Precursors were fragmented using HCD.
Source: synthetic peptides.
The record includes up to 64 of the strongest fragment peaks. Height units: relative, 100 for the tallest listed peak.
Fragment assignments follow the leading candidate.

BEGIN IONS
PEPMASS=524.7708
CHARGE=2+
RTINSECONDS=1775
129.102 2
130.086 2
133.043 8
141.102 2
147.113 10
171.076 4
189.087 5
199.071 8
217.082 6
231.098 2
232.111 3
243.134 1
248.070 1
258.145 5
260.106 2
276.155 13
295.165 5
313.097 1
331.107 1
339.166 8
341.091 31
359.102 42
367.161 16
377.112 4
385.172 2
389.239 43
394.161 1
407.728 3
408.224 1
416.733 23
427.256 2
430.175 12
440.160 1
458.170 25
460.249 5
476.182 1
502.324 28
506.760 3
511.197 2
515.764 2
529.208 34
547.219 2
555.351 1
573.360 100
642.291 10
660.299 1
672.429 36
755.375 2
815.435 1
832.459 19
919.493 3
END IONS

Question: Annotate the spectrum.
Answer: 147.113 y1, 276.155 y2, 389.239 y3, 502.324 y4, 573.360 y5, 672.429 y6, 832.459 y7, 416.733 y7++, 919.493 y8, 460.249 y8++, 217.082 b2, 377.112 b3, 476.182 b4, 547.219 b5, 660.299 b6, 129.102 y1-H2O, 130.086 y1-NH3, 258.145 y2-H2O, 555.351 y5-H2O, 815.435 y7-NH3, 407.728 y7-H2O++, 408.224 y7-NH3++, 199.071 b2-H2O, 359.102 b3-H2O, 458.170 b4-H2O, 529.208 b5-H2O, 642.291 b6-H2O, 755.375 b7-H2O, 189.087 a2, 515.764 prec-H2O++, 232.111 C(cam)V-CO internal, 243.134 LE internal, 248.070 SC(cam) internal, 260.106 C(cam)V internal, 427.256 AILE internal, 133.043 Imm-C(cam)

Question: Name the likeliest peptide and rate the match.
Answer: ESC(cam)VAILEK [0.99]

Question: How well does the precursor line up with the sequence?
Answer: Referenced to the computed m/z of 524.7708, the error is 0.0 ppm.